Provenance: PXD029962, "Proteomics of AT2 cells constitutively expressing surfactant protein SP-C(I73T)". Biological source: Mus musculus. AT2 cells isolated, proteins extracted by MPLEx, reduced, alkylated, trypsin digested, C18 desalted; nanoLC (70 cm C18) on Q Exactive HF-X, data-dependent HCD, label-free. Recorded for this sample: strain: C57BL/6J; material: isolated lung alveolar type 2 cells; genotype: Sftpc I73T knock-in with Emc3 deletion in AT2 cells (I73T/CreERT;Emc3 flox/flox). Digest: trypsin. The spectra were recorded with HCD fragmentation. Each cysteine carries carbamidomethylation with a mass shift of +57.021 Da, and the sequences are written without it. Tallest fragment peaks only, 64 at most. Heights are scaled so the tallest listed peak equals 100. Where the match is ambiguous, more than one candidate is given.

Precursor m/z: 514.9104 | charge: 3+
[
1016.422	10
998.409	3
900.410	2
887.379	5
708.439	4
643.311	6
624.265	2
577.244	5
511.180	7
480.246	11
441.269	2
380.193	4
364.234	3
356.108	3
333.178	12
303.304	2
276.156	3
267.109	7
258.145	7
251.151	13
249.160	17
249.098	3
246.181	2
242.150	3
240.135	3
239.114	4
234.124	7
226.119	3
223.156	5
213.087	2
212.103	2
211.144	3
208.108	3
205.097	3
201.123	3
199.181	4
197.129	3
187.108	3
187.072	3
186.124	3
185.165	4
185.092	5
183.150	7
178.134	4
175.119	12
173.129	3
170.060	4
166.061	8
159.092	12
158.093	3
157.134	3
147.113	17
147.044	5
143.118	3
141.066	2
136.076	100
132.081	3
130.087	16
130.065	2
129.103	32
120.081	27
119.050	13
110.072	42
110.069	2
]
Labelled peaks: y1 147.11, y2 276.16, y3 333.18, y4 480.25, y5 643.31, y7 887.38, y8 1016.42, y9^2 577.24, b7 900.41, y1-H2O 129.10, y1-NH3 130.09, y2-H2O 258.15, y8-H2O 998.41, a2 249.16, internal GE 187.07, internal FG 205.10, internal LH-CO 223.16, internal HE-CO 239.11, internal HE-H2O 249.10, internal LH 251.15, internal HE 267.11, internal LLH 364.23, internal LHE 380.19, internal HEED 511.18, imm(H) 110.07, imm(F) 120.08, imm(Y) 136.08
Candidate: YLLHEEDYFGEK (very high)
Elemental formula: C72H99N15O23
Theoretical neutral mass: 1541.7038 Da
Matched intensity: 71%
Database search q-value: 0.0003
Protein: Dihydroxyacetone phosphate acyltransferase (Gnpat, P98192)
Residues: 585-596
Species: Mus musculus